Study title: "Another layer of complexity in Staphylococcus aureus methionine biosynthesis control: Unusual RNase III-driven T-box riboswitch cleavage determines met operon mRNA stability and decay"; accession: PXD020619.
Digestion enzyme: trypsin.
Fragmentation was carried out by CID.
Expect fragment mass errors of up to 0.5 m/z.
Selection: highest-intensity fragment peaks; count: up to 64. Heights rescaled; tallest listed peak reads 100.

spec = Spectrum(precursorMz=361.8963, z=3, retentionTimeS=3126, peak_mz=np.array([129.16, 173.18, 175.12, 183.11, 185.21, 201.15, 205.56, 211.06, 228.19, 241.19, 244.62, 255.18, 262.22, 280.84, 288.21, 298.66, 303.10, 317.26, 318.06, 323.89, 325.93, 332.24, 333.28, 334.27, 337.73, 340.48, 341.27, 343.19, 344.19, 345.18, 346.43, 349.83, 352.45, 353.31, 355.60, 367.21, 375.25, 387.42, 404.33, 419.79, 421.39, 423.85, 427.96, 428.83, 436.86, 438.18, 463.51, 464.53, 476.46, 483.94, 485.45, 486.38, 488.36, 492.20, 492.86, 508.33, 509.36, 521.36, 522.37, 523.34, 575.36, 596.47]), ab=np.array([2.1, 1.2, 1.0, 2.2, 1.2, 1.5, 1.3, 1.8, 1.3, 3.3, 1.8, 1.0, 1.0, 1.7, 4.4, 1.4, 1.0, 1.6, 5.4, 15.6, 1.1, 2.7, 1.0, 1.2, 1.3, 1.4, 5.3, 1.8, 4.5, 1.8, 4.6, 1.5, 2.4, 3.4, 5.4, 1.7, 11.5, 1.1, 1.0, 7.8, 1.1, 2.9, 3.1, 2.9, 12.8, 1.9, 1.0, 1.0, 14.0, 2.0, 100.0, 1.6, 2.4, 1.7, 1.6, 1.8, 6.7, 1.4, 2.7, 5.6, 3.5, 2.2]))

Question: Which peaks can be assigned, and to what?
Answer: y3 +IDK = 375.25, y4 +I = 488.36, y5 +S = 575.36, y5^2 = 288.21, y6^2 +A = 323.89, b5 = 509.36, b6 +S = 596.47, y1-18 = 129.16

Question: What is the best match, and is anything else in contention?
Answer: VKPIASIIDK
Certainty: confident
Close rivals: -

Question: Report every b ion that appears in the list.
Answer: b5 and b6.